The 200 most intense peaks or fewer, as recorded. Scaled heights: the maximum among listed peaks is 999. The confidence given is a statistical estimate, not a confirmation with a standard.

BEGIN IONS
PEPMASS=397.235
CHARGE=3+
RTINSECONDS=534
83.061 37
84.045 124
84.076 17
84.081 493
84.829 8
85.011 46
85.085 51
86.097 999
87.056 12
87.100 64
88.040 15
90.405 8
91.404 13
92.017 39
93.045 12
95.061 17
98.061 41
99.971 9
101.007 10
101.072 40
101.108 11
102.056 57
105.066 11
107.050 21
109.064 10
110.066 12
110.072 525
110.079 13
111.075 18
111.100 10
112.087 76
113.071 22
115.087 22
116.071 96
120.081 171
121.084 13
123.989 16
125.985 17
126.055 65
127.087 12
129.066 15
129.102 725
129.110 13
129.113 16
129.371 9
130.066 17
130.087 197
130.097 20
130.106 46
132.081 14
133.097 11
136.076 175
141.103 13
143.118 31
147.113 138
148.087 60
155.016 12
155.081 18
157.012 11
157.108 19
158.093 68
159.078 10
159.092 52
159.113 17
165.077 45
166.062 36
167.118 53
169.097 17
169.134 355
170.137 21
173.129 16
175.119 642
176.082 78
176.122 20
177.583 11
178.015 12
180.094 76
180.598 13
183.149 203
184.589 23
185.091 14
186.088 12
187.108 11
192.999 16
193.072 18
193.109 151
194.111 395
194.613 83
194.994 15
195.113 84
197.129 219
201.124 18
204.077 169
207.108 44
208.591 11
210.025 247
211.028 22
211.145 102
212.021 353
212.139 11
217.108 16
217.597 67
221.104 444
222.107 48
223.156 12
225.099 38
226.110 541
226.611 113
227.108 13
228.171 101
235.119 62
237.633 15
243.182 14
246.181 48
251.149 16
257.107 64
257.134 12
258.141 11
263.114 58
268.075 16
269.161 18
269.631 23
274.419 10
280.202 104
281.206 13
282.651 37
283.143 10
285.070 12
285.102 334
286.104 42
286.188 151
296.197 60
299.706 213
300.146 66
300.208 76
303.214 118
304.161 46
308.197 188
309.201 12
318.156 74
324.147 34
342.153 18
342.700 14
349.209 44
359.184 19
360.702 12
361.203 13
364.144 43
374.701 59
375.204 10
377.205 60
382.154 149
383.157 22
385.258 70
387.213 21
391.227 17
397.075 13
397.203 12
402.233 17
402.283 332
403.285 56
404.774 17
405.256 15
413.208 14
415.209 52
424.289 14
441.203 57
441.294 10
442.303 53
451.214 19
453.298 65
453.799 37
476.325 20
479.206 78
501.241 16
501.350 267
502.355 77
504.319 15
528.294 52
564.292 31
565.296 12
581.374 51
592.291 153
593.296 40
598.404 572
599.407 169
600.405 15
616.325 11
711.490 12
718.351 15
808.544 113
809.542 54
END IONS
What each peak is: 84.081 (imm K-NH3), 85.085 (imm K-NH3 M+1), 86.097 (imm L/I), 87.100 (imm L/I M+1), 101.108 (imm K), 110.072 (imm H), 111.075 (imm H M+1), 112.087 (imm R-NH3), 129.113 (imm R), 157.108 (y(1)-H2O), 158.093 (y(1)-NH3), 175.119 (y(1)), 176.122 (y(1) M+1), 221.104 (b(2)-CH4SO), 222.107 (b(2)-CH4SO M+1), 257.107 (a(2)), 285.102 (b(2)), 286.104 (b(2) M+1), 286.188 (y(2)-NH3), 296.197 (internal-PVV), 299.706 (y(5)++), 300.208 (y(5)++ M+1), 303.214 (y(2)), 308.197 (internal-PPL), 309.201 (internal-PPL M+1), 318.156 (b(3)-CH4SO), 364.144 (b(3)-H2O), 382.154 (b(3)), 383.157 (b(3) M+1), 385.258 (y(3)-NH3), 391.227 (p-H2O+++), 402.283 (y(3)), 403.285 (y(3) M+1), 404.774 (y(7)++), 415.209 (b(4)-CH4SO), 424.289 (internal-PVVK), 451.214 (a(4)), 453.298 (y(8)++), 453.799 (y(8)++ M+1), 479.206 (b(4)), 501.350 (y(4)), 502.355 (y(4) M+1), 504.319 (internal-PPLPV), 528.294 (b(5)-CH4SO), 581.374 (y(5)-NH3), 592.291 (b(5)), 593.296 (b(5) M+1), 598.404 (y(5)), 599.407 (y(5) M+1), 711.490 (y(6)), 808.544 (y(7)), 809.542 (y(7) M+1)
Assignment: M[Oxidation]HPPLPVVKR (very high)
Modifications: oxidation on M1 | Bonds covered: 8 of 9 | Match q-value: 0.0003 | Residues whose order the peaks leave open: M1-H2

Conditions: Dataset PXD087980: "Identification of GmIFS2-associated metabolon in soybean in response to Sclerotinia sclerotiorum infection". Sample source (organism): Glycine max. Conditions of this sample: strain: Williams 82; material: stem; genotype: GmIFS2-YFP transgenic; treatment: Sclerotinia sclerotiorum infection; extract: anti-GFP co-immunoprecipitation. The proteins underwent trypsin digestion. Data acquired on Q Exactive.